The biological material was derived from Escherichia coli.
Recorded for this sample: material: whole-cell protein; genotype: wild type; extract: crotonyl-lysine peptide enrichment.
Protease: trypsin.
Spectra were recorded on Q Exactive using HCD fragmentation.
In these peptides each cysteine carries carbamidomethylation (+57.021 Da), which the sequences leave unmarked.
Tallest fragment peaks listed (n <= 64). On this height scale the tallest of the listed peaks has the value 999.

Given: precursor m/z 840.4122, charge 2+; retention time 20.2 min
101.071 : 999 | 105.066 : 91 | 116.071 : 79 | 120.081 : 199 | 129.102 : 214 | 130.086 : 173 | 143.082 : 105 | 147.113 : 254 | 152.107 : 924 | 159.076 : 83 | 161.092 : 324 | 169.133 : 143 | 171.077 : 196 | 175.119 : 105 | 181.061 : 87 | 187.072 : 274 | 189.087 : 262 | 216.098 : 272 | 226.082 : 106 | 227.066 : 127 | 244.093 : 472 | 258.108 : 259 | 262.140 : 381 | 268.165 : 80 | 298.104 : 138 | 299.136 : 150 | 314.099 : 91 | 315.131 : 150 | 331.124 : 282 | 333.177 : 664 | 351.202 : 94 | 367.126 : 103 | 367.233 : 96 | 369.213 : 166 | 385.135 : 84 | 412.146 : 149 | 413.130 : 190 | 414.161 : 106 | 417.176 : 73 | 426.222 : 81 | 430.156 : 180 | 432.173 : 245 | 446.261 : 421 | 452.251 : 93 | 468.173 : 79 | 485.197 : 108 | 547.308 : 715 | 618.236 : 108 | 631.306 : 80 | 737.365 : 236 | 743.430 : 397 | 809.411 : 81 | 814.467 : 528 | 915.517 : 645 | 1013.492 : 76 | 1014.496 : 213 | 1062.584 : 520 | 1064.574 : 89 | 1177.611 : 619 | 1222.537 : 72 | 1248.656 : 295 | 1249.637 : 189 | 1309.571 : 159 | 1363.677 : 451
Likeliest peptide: TSQDADFTAK[Crotonyl]TIADK
P(correct): 99%
Modified residues: crotonylation on K10 | Calculated mass: 1678.8050 Da | Precursor error: +2.9 ppm | Backbone bonds with an ion: 13 of 14 | Species: Escherichia coli | Observed mass: 1678.810 Da | Residues whose order the peaks leave open: T1-S2
Fragment ions:
101.07	imm Q
547.31	y5
333.18	y3
915.52	y8
1177.61	y10
814.47	y7
1062.58	y9
244.09	internal QD
1363.68	y12
446.26	y4
743.43	y6
262.14	y2
161.09	a2
1248.66	y11
331.12	internal SQD
216.10	internal SQ
189.09	b2
147.11	y1
432.17	b4
737.37	y13-18^2+
129.10	y1-18
120.08	imm F
171.08	b2-18
430.16	internal QDAD
130.09	y1-17
369.21	internal TAK[Crotonyl]
299.14	b3-18
315.13	internal QDA
485.20	b5-18
618.24	b6
414.16	b4-18
351.20	internal TAK[Crotonyl]-18
268.17	internal AK[Crotonyl]
Probable second peptide in the scan: DAALSCDQFFVNHR [z=2] - y1 175.12, b2 187.07, b3 258.11, y3 426.22, y9 1222.54, y10 1309.57